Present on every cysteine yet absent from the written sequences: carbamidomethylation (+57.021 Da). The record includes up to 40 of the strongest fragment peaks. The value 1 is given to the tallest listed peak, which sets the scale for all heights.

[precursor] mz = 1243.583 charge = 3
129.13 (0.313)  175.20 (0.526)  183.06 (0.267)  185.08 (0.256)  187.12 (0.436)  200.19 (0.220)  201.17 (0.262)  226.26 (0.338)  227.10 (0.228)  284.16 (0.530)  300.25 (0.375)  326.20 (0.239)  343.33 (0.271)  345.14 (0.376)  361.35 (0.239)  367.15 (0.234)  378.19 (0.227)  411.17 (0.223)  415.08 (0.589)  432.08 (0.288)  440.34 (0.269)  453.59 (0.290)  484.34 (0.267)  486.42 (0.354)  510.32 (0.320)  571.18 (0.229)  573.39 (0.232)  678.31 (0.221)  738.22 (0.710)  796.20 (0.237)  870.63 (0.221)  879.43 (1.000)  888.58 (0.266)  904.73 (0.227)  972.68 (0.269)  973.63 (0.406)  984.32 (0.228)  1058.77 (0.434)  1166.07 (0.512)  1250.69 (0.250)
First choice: DALDADGDDPNNWTLATGEPADPKTLEDLVFAWR
Assignment confidence: 0.90
Not ruled out: -
Modified residues: none
Formula: C164H242N42O58
Theoretical neutral mass: 3727.7278 Da
Share of listed intensity explained: 43%
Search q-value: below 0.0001
Protein match: Bifunctional purine biosynthesis protein PurH (purH, I7GFE4)
Location: 390-423
Organism: Mycolicibacterium smegmatis
Order not fixed by the main ion series: D1-A2, D6-W13, T14-L15, A16-T17, G18-D22, P23-L29, V30-F31
Identified fragments: 175.20 [y1], 187.12 [b2], 300.25 [b3], 343.33 [y2-H2O], 361.35 [y2], 415.08 [b4], 432.08 [y3], 486.42 [b5], 573.39 [a6], 678.31 [y5], 738.22 [y12 2+], 888.58 [y7-H2O or b9], 972.68 [y17 2+], 1058.77 [y19 2+], 1166.07 [y21 2+]

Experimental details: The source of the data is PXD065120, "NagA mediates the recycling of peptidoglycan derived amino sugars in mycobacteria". The sample was obtained from Mycolicibacterium smegmatis. Sample conditions: material: whole cells; medium: Middlebrook 7H9; time: mid-exponential phase (OD600 0.8); genotype: wild type. The sample was digested using trypsin. Data acquired on Orbitrap Fusion. The fragment scans are low resolution (about ±0.5 m/z).